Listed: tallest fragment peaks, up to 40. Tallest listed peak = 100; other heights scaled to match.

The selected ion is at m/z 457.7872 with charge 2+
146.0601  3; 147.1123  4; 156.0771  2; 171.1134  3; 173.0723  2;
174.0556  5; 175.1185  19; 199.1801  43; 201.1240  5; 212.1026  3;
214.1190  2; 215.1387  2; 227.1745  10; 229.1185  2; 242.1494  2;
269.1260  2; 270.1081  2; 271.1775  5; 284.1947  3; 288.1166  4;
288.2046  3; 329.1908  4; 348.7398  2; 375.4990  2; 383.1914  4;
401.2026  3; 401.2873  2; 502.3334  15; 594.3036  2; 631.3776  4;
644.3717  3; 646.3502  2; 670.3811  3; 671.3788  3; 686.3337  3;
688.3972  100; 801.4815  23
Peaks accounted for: y1 +R (175.1185); y2 +I (288.2046); y5 +LET (631.3776); y6 +G (688.3972); y7 +L (801.4815); b2 +LL (227.1745); b3 +G (284.1947); y2-NH3 (271.1775); y6-H2O (670.3811); a2 (199.1801); LG internal (171.1134); TI internal (215.1387); GLET internal (401.2026)
Candidates, best first:
- LLGLETIR (confidence 0.70)
- ILGLDQKK (confidence 0.20)
- LLGELTIR (confidence 0.05)
Observed mass: 913.560 Da

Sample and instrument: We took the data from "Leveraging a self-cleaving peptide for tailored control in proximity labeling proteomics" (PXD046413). The sample analysed here came from Homo sapiens. Sample conditions: material: cells; extract: streptavidin pull-down of biotinylated proteins. Digestion enzyme: trypsin. Acquisition instrument: Q Exactive HF. Multiply charged fragments may be listed at their singly charged m/z, since the data were charge-deconvoluted.